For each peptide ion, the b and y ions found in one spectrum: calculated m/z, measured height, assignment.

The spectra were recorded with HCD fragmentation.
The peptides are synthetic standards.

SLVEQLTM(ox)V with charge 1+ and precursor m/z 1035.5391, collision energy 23
201.123 | 3 (b2)
265.122 | 10 (y2)
300.192 | 8 (b3)
366.169 | 23 (y3)
429.234 | 10 (b4)
479.253 | 34 (y4)
557.293 | 43 (b5)
607.312 | 47 (y5)
670.377 | 100 (b6)
736.355 | 36 (y6)
771.425 | 75 (b7)
835.423 | 16 (y7)
918.460 | 64 (b8)

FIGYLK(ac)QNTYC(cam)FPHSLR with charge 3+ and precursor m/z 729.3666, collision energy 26
175.119 | 4 (y1)
261.160 | 16 (b2)
288.203 | 4 (y2)
305.177 | 4 (y5++)
318.181 | 12 (b3)
375.235 | 4 (y3)
481.245 | 4 (b4)
540.258 | 3 (y8++)
590.782 | 4 (y9++)
609.347 | 36 (y5)
647.803 | 13 (y10++)
711.833 | 14 (y11++)
756.415 | 14 (y6)
796.886 | 46 (y12++)
853.428 | 30 (y13++)
916.446 | 21 (y7)
934.959 | 11 (y14++)
963.470 | 100 (y15++)
1020.012 | 4 (y16++)
1079.509 | 17 (y8)
1294.600 | 12 (y10)

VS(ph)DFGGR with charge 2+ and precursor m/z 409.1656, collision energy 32
175.119 | 14 (y1)
218.619 | 4 (y4++)
232.140 | 6 (y2)
267.074 | 2 (b2)
289.162 | 36 (y3)
436.230 | 100 (y4)
551.257 | 17 (y5)
718.256 | 4 (y6)

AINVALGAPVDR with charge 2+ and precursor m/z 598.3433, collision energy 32
175.119 | 25 (y1)
185.128 | 24 (b2)
290.146 | 2 (y2)
299.171 | 74 (b3)
398.240 | 25 (b4)
469.277 | 15 (b5)
486.267 | 24 (y4)
557.304 | 16 (y5)
582.361 | 4 (b6)
614.326 | 100 (y6)
639.382 | 1 (b7)
727.410 | 58 (y7)
798.447 | 79 (y8)
897.515 | 12 (y9)
1011.558 | 13 (y10)

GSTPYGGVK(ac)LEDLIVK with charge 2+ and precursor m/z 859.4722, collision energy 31
147.113 | 12 (y1)
246.181 | 25 (y2)
359.265 | 8 (y3)
472.349 | 16 (y4)
500.308 | 3 (y8++)
587.376 | 11 (y5)
688.395 | 8 (y12++)
716.419 | 18 (y6)
719.336 | 1 (b8)
736.922 | 100 (y13++)
787.445 | 12 (y14++)
829.503 | 26 (y7)
889.441 | 1 (b9)
999.608 | 41 (y8)
1098.677 | 11 (y9)
1155.698 | 27 (y10)
1212.720 | 73 (y11)
1375.783 | 21 (y12)
1472.836 | 25 (y13)

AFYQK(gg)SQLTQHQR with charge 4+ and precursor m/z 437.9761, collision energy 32
175.119 | 28 (y1)
219.113 | 33 (b2)
220.622 | 8 (y3++)
284.651 | 7 (y4++)
303.178 | 39 (y2)
335.175 | 20 (y5++)
382.176 | 7 (b3)
391.717 | 23 (y6++)
440.236 | 74 (y3)
455.746 | 7 (y7++)
499.262 | 48 (y8++)
510.931 | 12 (y11+++)
568.295 | 75 (y4)
620.331 | 36 (y9++)
669.343 | 100 (y5)
684.361 | 9 (y10++)
765.892 | 4 (y11++)
782.427 | 44 (y6)
910.485 | 15 (y7)
997.517 | 28 (y8)

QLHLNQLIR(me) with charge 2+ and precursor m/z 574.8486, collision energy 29
189.135 | 20 (y1)
242.150 | 2 (b2)
302.219 | 9 (y2)
379.209 | 15 (b3)
415.303 | 8 (y3)
454.277 | 100 (y7++)
492.293 | 2 (b4)
510.819 | 8 (y8++)
543.361 | 7 (y4)
657.404 | 50 (y5)
770.488 | 57 (y6)
847.478 | 3 (b7)
907.547 | 55 (y7)

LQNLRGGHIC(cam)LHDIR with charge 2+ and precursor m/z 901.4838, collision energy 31
175.119 | 13 (y1)
288.203 | 100 (y2)
757.886 | 7 (b13++)
1514.765 | 67 (b13)

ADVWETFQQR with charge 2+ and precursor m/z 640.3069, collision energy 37
175.119 | 27 (y1)
187.071 | 20 (b2)
303.178 | 14 (y2)
431.236 | 18 (y3)
472.219 | 10 (b4)
578.305 | 35 (y4)
601.262 | 3 (b5)
679.352 | 99 (y5)
808.395 | 100 (y6)
977.436 | 6 (b8)
994.474 | 62 (y7)
1093.542 | 5 (y8)

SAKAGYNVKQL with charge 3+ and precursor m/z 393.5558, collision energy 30
132.102 | 68 (y1)
159.076 | 53 (b2)
260.160 | 42 (y2)
287.171 | 11 (b3)
358.208 | 21 (b4)
388.255 | 79 (y3)
415.230 | 47 (b5)
487.324 | 26 (y4)
510.795 | 11 (y9++)
524.283 | 11 (b10++)
546.314 | 100 (y10++)
578.293 | 58 (b6)
692.336 | 26 (b7)
791.405 | 16 (b8)
919.500 | 11 (b9)